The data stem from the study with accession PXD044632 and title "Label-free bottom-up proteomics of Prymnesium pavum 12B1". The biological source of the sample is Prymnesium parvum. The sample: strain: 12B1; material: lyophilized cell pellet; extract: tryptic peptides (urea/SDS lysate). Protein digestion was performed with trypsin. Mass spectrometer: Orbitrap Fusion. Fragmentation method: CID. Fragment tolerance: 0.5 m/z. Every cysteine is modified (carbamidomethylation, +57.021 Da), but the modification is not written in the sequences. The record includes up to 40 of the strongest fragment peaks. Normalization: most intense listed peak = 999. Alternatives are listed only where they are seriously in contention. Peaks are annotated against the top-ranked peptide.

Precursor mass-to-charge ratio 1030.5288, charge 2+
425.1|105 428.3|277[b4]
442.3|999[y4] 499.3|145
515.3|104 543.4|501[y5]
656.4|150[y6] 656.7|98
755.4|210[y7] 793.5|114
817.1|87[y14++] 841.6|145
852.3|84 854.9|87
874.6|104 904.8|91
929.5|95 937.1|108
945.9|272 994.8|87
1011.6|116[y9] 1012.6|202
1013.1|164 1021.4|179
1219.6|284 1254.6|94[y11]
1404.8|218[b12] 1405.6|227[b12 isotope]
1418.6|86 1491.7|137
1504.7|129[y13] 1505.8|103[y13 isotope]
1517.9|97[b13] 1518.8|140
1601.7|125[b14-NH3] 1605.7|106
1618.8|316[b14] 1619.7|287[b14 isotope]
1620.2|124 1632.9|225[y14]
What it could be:
#1 GALWQSYNEQQVLTPLGR: highly likely
Chemical formula: C92H142N26O28; Calculated monoisotopic mass: 2059.0487 Da; Share of listed intensity explained: 58%; Protein match: Serine/threonine-protein phosphatase PGAM5, mitochondrial (AB1Y20_008885, A0AB34IRS3); Protein positions: 166-183; Taxon: Prymnesium parvum